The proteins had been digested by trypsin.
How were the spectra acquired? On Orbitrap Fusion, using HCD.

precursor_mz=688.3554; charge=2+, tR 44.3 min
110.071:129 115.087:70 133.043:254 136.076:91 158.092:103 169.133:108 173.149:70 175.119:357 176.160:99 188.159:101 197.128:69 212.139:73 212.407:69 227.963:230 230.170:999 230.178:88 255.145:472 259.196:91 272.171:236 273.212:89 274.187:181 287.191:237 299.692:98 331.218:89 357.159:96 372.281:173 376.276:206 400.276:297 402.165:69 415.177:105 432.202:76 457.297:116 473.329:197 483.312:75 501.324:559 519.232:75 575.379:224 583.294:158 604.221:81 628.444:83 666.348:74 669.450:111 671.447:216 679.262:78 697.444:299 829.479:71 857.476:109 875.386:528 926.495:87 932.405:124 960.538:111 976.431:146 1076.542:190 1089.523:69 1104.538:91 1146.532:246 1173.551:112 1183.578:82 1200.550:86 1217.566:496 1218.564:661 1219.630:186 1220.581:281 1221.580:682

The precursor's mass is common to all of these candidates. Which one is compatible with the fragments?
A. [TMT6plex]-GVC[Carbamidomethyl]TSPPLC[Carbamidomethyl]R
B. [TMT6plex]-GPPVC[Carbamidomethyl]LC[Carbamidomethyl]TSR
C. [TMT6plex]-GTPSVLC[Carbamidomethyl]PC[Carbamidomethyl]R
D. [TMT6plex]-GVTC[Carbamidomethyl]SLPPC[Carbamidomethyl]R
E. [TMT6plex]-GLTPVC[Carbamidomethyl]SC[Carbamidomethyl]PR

Chosen: E ([TMT6plex]-GLTPVC[Carbamidomethyl]SC[Carbamidomethyl]PR). Matched b and y fragment ions: 3 for A, 3 for B, 4 for C, 4 for D and 14 for E.

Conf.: very high
Fragment matches:
C(cam) immonium: 133.043
y1-NH3: 158.092
y1: 175.119
tag ion: 230.170
y2-NH3: 255.145
a1: 259.196
y2: 272.171
b1: 287.191
int. PVC[Carbamidomethyl]: 357.159
a2: 372.281
b2: 400.276
y3-NH3: 415.177
y3: 432.202
a3: 473.329
b3-H2O: 483.312
b3: 501.324
y4: 519.232
int. PVC[Carbamidomethyl]SC[Carbamidomethyl]: 604.221
a5: 669.450
y5: 679.262
b5: 697.444
a6: 829.479
b6: 857.476
y7: 875.386
b7-H2O: 926.495
y8: 976.431
a8: 1076.542
y9: 1089.523
b8: 1104.538
b9-H2O: 1183.578